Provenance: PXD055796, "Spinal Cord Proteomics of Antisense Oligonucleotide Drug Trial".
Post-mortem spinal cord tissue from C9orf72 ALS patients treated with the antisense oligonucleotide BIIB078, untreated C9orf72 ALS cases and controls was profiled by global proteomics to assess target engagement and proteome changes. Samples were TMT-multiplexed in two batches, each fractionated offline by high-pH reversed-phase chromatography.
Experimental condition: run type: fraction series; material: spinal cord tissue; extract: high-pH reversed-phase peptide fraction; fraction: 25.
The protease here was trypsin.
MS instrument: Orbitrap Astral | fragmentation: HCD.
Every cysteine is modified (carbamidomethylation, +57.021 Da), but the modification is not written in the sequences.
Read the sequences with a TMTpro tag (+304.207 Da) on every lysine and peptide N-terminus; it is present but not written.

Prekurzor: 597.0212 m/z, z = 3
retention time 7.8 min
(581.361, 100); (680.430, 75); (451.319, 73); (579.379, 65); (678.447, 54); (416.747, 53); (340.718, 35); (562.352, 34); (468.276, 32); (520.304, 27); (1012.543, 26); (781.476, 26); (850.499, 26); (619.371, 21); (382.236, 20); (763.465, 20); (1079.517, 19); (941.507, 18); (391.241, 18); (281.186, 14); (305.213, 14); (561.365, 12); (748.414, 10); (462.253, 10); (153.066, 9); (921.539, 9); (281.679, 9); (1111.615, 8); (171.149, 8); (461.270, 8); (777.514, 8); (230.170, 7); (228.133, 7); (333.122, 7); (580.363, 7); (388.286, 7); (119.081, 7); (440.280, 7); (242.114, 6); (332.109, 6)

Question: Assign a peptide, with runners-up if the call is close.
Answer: YIVTCAVVQK, 99%

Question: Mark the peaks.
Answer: b2 at 581.361, b3 at 680.430, y1 at 451.319, y2 at 579.379, y3 at 678.447, y2-NH3 at 562.352, b1 at 468.276, b6 at 1012.543, b4 at 781.476, b4-H2O at 763.465, b5 at 941.507, intact tag at 305.213, y2-H2O at 561.365, y2-NH3++ at 281.679, b7 at 1111.615, y4 at 777.514, int. VQ at 228.133, int. TCA at 333.122, a1 at 440.280

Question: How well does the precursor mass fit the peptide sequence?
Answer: The calculated m/z equals 597.0228; accordingly, the error equals -2.6 ppm.

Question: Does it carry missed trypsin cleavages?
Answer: No missed cleavages.

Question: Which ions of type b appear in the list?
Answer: b1, b2, b3, b4, b5, b6 and b7.